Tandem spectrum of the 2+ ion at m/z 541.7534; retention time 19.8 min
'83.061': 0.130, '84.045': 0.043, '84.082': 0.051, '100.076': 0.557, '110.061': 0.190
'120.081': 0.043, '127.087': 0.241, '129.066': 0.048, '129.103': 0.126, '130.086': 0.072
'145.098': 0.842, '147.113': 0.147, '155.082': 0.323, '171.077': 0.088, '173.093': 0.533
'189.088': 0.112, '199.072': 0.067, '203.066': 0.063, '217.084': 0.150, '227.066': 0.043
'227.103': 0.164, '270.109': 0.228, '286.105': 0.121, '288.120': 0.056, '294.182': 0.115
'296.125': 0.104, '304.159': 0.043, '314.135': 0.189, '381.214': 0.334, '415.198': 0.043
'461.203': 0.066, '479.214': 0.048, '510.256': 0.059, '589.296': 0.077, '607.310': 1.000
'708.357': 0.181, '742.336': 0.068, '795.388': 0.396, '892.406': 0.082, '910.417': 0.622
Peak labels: 147.113 -> y1+ +K; 294.182 -> y2+ +F; 381.214 -> y3+ +S; 510.256 -> y4+ +E; 607.310 -> y5+ +P; 304.159 -> y5++; 708.357 -> y6+ +T; 795.388 -> y7+ +S; 910.417 -> y8+ +D; 173.093 -> b2+ +AT; 288.120 -> b3+ +D; 129.103 -> y1-H2O+; 130.086 -> y1-NH3+; 589.296 -> y5-H2O+; 892.406 -> y8-H2O+; 155.082 -> b2-H2O+; 270.109 -> b3-H2O+; 145.098 -> a2+; 171.077 -> internal-ST-H2O; 189.088 -> internal-ST; 199.072 -> internal-TD-H2O; 203.066 -> internal-DS; 217.084 -> internal-TD; 227.103 -> internal-PE; 296.125 -> internal-PES-H2O; 314.135 -> internal-PES; 461.203 -> internal-PESF; 84.045 -> imm(E-H2O); 84.082 -> imm(K-NH3); 120.081 -> imm(F)
Peptide: ATDSTPESFK
Posterior probability: 99%
Formula: C46H71N11O19
Bond coverage: 8 of 9
Source protein: RNase III domain-containing protein (FUG_LOCUS237203, A0A4E9DWP1)
Position in protein: 49-58
Precursor neutral mass: 1081.492 Da
Peptide ends: one end was not made by the enzyme

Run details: Source organism: Fusarium graminearum. Conditions of this sample: extract: stress granule-enriched fraction. Proteins were proteolysed with trypsin. For these measurements the instrument was Q Exactive.